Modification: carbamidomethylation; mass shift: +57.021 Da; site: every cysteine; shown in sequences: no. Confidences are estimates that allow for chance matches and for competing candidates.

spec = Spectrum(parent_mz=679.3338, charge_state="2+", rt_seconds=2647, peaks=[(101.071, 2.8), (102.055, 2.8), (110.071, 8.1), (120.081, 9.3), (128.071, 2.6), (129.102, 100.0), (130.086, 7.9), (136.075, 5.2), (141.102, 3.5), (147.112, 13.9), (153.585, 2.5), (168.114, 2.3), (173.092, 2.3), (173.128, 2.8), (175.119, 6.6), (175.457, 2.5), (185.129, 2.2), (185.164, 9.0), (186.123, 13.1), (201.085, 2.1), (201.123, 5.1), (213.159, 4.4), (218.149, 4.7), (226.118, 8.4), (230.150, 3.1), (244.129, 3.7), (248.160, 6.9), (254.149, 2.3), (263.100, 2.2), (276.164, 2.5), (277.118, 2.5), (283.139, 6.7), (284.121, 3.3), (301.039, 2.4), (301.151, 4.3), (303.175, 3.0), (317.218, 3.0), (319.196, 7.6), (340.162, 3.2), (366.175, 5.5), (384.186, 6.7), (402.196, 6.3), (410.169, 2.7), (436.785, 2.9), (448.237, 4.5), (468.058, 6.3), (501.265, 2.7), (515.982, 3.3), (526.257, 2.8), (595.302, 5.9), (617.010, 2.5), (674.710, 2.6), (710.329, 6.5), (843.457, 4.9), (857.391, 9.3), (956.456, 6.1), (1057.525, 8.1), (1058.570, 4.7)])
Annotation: 147.112 y1+, 248.160 y2+, 319.196 y3+, 448.237 y4+, 595.302 y5+, 710.329 y6+, 857.391 y7+, 956.456 y8+, 1057.525 y9+, 301.151 b3+, 402.196 b4+, 501.265 b5+, 129.102 y1-H2O+, 130.086 y1-NH3+, 230.150 y2-H2O+, 283.139 b3-H2O+, 284.121 b3-NH3+, 384.186 b4-H2O+, 410.169 int FDF, 102.055 Imm-E, 120.081 Imm-F
Hits:
1) GDKTVFDFEATK	98%
Modified residues: none
Elemental formula: C61H92N14O21
Calculated monoisotopic mass: 1356.6561 Da
Precursor mass error: -2.3 ppm
Cleavages seen: 9 of 11
Residues whose order the peaks leave open: G1-K3

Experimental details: Sample source (organism): Nitrospira moscoviensis. Conditions of this sample: run type: fraction series; strain: M-1; genome: NZ_CP011801.1; material: cells; medium: NOB mineral salts medium with nitrite; setting: membrane bioreactor, steady state; extract: soluble protein fraction, high pH reversed-phase fractionated; fraction: high pH fraction 3. For digestion, trypsin was used. The mass spectrometer was Q Exactive.